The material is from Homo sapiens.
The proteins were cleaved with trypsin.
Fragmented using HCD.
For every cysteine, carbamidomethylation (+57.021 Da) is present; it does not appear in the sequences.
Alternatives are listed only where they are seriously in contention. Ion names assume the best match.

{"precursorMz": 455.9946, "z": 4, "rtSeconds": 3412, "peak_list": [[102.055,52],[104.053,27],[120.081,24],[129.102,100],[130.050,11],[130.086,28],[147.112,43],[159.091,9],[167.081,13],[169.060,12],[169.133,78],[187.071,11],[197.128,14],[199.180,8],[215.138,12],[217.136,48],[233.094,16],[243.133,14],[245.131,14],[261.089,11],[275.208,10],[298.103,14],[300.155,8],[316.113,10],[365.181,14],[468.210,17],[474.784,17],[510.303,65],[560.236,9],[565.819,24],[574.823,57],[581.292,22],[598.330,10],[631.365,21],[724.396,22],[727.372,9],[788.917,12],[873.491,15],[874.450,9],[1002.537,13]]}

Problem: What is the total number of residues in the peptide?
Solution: A total of 15 residues.

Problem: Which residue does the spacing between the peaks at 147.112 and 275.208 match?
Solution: For a gap of 128.096, the match is lysine (K), with residue mass 128.095.

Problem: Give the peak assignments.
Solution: 102.055 -> imm. E, 104.053 -> imm. M, 120.081 -> imm. F, 129.102 -> y1-18, 130.086 -> y1-17, 147.112 -> y1, 169.060 -> internal EG-18, 187.071 -> internal EG, 215.138 -> internal EL-28, 217.136 -> a2, 233.094 -> internal ME-28, 243.133 -> internal EL, 245.131 -> b2, 261.089 -> internal ME, 275.208 -> y2, 298.103 -> internal EGE-18, 300.155 -> internal GEL, 316.113 -> internal EGE, 474.784 -> y7^2+, 510.303 -> y8^2+, 560.236 -> b5, 565.819 -> y9-18^2+, 574.823 -> y9^2+, 631.365 -> y10^2+, 724.396 -> y12^2+, 788.917 -> y13^2+

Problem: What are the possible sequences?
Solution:
* LMEGELEALRQEFKK (prob. 99%)

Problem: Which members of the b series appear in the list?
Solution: b2 and b5.

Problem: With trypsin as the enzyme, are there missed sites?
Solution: 2, after R10 and K14.

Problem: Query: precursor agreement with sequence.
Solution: The calculated m/z is 455.9948, so the error is -0.5 ppm.

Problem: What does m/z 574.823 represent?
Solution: m/z 574.823 = y9^2+; the last 9 residues (EALRQEFKK), charge 2+.